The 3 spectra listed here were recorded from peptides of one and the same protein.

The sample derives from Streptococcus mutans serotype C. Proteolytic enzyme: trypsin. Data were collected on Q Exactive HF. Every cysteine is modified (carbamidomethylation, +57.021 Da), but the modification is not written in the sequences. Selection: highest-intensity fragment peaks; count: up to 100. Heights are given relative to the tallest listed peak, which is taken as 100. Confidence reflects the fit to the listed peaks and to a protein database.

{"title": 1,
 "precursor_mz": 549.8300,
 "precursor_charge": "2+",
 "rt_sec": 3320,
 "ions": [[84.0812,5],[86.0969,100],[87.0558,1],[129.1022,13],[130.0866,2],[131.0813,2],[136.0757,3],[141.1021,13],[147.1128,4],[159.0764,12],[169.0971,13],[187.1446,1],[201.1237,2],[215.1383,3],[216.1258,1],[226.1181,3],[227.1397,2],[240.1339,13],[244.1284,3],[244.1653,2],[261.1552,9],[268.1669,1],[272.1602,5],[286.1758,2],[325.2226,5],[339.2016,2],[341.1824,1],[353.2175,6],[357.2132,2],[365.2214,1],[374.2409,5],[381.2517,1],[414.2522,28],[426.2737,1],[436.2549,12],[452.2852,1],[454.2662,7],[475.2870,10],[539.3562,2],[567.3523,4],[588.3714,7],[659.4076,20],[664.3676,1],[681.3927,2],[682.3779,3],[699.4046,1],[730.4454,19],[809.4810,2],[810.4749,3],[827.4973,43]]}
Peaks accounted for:
- 147.1128: y1
- 261.1552: y2
- 374.2409: y3
- 475.2870: y4
- 588.3714: y5
- 659.4076: y6
- 730.4454: y7
- 827.4973: y8
- 414.2522: y8(2+)
- 159.0764: b2
- 272.1602: b3
- 129.1022: y1-H2O
- 130.0866: y1-NH3
- 244.1284: y2-NH3
- 357.2132: y3-NH3
- 286.1758: y5-NH3(2+)
- 809.4810: y8-H2O
- 810.4749: y8-NH3
- 131.0813: a2
- 244.1653: a3
- 141.1021: internal-PA-CO
- 169.0971: internal-PA
- 187.1446: internal-LT-CO
- 215.1383: internal-LT
- 240.1339: internal-PAA
- 268.1669: internal-GIP
- 339.2016: internal-GIPA
- 353.2175: internal-IPAA
- 454.2662: internal-PAALT
- 567.3523: internal-PAALTL
- 84.0812: immonium K-NH3
- 86.0969: immonium L/I
- 87.0558: immonium N
Peptide matches:
#1 TGIPAALTLNK 99%

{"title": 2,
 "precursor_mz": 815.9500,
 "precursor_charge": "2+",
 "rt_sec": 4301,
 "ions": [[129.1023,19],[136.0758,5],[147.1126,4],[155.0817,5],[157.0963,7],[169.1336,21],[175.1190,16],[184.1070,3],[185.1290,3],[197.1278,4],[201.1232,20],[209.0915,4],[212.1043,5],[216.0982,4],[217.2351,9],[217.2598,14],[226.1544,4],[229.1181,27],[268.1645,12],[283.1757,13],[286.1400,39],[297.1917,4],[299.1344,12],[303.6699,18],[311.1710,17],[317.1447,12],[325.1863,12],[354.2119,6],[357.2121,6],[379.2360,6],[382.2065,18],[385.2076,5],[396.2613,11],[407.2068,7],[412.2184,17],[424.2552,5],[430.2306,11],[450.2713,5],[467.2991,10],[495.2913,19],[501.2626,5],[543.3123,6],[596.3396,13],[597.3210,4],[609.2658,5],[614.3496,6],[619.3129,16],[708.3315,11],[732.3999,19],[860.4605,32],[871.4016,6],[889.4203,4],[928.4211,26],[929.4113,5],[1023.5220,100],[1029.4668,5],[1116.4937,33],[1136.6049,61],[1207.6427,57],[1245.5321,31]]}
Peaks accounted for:
- 175.1190: y1
- 619.3129: y6
- 732.3999: y7
- 860.4605: y8
- 1023.5220: y9
- 1136.6049: y10
- 1207.6427: y11
- 325.1863: b4
- 424.2552: b5
- 495.2913: b6
- 297.1917: a4
- 396.2613: a5
- 467.2991: a6
- 212.1043: internal-GGP
- 268.1645: internal-PVA
- 311.1710: internal-GGPV
- 136.0758: immonium Y
Peptide matches:
#1 LGGPVAIYQLSNTAAR 99%

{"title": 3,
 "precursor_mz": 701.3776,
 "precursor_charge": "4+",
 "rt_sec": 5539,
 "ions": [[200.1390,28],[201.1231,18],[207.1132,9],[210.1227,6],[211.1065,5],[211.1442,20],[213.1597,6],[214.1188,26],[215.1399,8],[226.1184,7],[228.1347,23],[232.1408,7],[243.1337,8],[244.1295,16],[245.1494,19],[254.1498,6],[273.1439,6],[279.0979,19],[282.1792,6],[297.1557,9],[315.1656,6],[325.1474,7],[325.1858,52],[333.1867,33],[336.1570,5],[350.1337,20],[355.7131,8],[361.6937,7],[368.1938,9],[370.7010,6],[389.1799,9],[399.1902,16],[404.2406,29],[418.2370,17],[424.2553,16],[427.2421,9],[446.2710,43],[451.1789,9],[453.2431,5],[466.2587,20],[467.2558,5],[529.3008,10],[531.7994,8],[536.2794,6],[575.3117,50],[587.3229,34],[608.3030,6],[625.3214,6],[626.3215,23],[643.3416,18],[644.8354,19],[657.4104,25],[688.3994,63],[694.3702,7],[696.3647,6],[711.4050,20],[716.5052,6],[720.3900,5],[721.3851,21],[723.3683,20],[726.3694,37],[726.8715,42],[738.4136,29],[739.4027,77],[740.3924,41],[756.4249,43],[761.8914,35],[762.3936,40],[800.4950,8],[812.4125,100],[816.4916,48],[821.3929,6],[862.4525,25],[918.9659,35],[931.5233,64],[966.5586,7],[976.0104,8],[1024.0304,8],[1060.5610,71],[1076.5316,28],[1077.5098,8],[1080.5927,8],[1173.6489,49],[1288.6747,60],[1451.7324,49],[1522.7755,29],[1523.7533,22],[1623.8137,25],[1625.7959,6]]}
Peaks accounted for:
- 232.1408: y2
- 333.1867: y3
- 446.2710: y4
- 575.3117: y5
- 688.3994: y6
- 816.4916: y7
- 931.5233: y8
- 466.2587: y8(2+)
- 1060.5610: y9
- 1173.6489: y10
- 587.3229: y10(2+)
- 1288.6747: y11
- 644.8354: y11(2+)
- 1451.7324: y12
- 726.3694: y12(2+)
- 1522.7755: y13
- 761.8914: y13(2+)
- 1623.8137: y14
- 812.4125: y14(2+)
- 918.9659: y16(2+)
- 1024.0304: y18(2+)
- 228.1347: b2
- 643.3416: b6
- 756.4249: b7
- 427.2421: b8(2+)
- 966.5586: b9
- 1080.5927: b10
- 210.1227: b2-H2O
- 211.1065: b2-NH3
- 325.1474: b3-H2O
- 453.2431: b4-H2O
- 625.3214: b6-H2O
- 626.3215: b6-NH3
- 738.4136: b7-H2O
- 739.4027: b7-NH3
- 418.2370: b8-H2O(2+)
- 531.7994: b10-H2O(2+)
- 200.1390: a2
- 315.1656: a3
- 201.1231: internal-VT
- 211.1442: internal-LP
- 214.1188: internal-NV
- 215.1399: internal-IT
- 243.1337: internal-LE
- 244.1295: internal-DK
- 279.0979: internal-YD
- 282.1792: internal-ALP
- 325.1858: internal-PIN
- 336.1570: internal-TAY
- 350.1337: internal-AYD
- 424.2553: internal-PINV
- 451.1789: internal-TAYD
- 726.8715: y12(2+) M+1
- 762.3936: y13(2+) M+1
Peptide matches:
#1 QVDKTALPINVTAYDLEDKLEITGR 99%

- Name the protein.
  RIP metalloprotease (IGS65_009450, A0AAX1K2A9).

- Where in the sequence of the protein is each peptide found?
  TGIPAALTLNK (80-90), QVDKTALPINVTAYDLEDKLEITGR (103-127), LGGPVAIYQLSNTAAR (325-340).

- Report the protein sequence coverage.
  Coverage = 52/419 residues = 12%.